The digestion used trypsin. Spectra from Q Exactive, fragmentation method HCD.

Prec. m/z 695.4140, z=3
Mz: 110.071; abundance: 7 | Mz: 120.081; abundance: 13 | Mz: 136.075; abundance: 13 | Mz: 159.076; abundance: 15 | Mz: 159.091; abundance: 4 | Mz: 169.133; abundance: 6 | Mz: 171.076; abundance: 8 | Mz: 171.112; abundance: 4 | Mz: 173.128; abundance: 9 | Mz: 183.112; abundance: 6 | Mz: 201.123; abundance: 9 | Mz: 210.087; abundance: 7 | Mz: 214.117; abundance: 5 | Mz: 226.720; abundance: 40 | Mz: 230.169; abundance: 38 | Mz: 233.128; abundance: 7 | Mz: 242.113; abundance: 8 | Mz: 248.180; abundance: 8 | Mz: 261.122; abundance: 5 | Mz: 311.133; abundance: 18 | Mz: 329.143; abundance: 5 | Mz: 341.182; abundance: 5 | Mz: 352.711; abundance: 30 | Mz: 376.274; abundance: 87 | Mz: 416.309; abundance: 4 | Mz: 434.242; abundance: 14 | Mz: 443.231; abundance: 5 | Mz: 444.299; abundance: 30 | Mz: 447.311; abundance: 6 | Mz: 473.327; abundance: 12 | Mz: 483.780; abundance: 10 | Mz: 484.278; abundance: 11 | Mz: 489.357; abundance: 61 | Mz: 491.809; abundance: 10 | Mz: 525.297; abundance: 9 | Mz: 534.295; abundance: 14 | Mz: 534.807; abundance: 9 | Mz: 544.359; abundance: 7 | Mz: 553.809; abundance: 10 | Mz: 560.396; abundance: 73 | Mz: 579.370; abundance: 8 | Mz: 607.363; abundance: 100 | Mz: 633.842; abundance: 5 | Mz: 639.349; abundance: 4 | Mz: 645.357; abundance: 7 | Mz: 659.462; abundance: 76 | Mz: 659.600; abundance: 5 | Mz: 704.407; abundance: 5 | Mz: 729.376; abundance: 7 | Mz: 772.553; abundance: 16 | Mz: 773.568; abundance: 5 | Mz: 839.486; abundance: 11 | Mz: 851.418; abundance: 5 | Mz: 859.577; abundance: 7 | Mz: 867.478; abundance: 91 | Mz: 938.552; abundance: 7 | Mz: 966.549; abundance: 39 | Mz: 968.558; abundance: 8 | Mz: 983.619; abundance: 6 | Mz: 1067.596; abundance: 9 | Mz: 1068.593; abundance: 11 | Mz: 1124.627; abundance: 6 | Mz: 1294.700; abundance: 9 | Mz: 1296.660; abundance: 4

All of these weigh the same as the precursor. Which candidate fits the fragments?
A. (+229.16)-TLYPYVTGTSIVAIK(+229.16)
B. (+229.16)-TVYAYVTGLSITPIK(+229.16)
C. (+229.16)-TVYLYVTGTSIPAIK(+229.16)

Final answer: A, (+229.16)-TLYPYVTGTSIVAIK(+229.16).

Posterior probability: 99%
Assigned peaks:
136.075: imm. Y
159.076: int. TG
171.112: int. VA
173.128: int. VT-CO
183.112: int. VT-H2O
201.123: int. VT
230.169: tag ion
233.128: int. YP-CO
261.122: int. YP
376.274: y1
416.309: a2
444.299: b2
489.357: y2
560.396: y3
579.370: a3
607.363: b3
659.462: y4
772.553: y5
773.568: y5+i
839.486: a5
859.577: y6
867.478: b5
938.552: a6
966.549: b6
1067.596: b7
1068.593: b7+i